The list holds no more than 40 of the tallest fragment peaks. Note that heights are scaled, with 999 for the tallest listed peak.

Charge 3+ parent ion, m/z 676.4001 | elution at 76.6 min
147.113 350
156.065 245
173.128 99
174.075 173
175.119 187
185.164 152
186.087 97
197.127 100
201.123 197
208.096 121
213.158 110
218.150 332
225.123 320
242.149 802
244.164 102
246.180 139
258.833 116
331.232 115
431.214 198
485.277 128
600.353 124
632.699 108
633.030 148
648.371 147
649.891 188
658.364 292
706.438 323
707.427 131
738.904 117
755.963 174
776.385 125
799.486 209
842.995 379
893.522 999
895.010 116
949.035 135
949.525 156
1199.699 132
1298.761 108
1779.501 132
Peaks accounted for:
ion	m/z
y_1	147.113
y_2	218.150
y_3	331.232
y_12	1199.699
y_12++	600.353
y_13++	649.891
y_14++	706.438
y_15++	755.963
y_16++	799.486
y_17++	842.995
y_18++	893.522
b_2	242.149
b_13	1298.761
y_2-NH3	201.123
y_19-NH3++	949.035
b_2-NH3	225.123
int. VL-CO	185.164
int. VL	213.158
Interpretation: LQTSSVLVSGLRGLGVEIAK - 99%
Molecular formula: C89H159N25O28; Precursor error: -0.1 ppm; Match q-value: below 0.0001; Observed mass: 2026.178 Da

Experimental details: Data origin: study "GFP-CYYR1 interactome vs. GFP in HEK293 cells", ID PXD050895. Organism of origin: Homo sapiens. Sample details: strain: HEK293; material: cell lysate; extract: GFP-Trap affinity pull-down. The protein sample was treated with trypsin for digestion. Acquisition details: instrument Q Exactive HF-X, fragmentation HCD.